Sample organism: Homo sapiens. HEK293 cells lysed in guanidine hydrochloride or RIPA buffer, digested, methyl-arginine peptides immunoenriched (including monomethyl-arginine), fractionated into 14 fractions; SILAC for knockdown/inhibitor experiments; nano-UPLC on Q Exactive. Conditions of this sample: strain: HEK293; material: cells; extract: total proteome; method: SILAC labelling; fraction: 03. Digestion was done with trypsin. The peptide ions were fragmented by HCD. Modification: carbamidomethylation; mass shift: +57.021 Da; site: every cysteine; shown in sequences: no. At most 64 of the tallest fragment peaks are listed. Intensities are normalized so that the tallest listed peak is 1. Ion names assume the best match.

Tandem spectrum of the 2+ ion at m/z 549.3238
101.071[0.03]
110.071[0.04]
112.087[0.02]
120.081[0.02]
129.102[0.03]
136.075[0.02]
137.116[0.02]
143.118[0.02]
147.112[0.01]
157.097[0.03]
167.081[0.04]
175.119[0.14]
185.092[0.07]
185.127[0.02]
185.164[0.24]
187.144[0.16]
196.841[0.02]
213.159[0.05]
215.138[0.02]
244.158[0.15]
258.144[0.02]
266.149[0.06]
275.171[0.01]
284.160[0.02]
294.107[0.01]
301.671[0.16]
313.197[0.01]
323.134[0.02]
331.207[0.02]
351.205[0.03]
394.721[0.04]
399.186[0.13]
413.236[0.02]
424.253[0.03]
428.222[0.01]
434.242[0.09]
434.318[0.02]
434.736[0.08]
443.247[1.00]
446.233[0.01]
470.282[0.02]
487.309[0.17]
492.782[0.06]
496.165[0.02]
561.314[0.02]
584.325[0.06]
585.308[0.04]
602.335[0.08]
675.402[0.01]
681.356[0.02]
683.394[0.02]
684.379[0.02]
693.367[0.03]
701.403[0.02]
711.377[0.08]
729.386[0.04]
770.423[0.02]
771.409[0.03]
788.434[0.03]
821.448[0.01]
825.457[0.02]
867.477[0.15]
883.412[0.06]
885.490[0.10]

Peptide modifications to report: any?
Yes, deamidation on N6.

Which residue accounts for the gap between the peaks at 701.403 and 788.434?
The step is 87.031; serine (S) has residue mass 87.032 and matches it.

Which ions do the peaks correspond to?
- 175.119: y1+ +R
- 487.309: y4+ +GVR
- 602.335: y5+ +N[+0.9840]
- 301.671: y5++
- 701.403: y6+ +V
- 351.205: y6++
- 788.434: y7+ +S
- 394.721: y7++
- 885.490: y8+ +P
- 443.247: y8++
- 492.782: y9++ +V
- 213.159: b2+ +LV
- 470.282: y4-NH3+
- 585.308: y5-NH3+
- 684.379: y6-NH3+
- 770.423: y7-H2O+
- 771.409: y7-NH3+
- 867.477: y8-H2O+
- 434.242: y8-H2O++
- 434.736: y8-NH3++
- 185.164: a2+
- 129.102: int GV-CO
- 157.097: int GV
- 167.081: int PS-H2O
- 185.092: int PS
- 266.149: int VPS-H2O
- 284.160: int VPS
- 313.197: int GVR
- 399.186: int PSVN[+0.9840]
- 428.222: int N[+0.9840]GVR
- 112.087: immonium R-NH3

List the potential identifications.
LVPSVN[+0.9840]GVRR (99%)

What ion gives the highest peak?
What appears at m/z 443.247 is y8++, namely the last 8 residues (PSVNGVRR), charge 2+.

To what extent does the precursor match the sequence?
m/z (calc) = 549.3249; error = -2.0 ppm.

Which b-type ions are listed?
b2.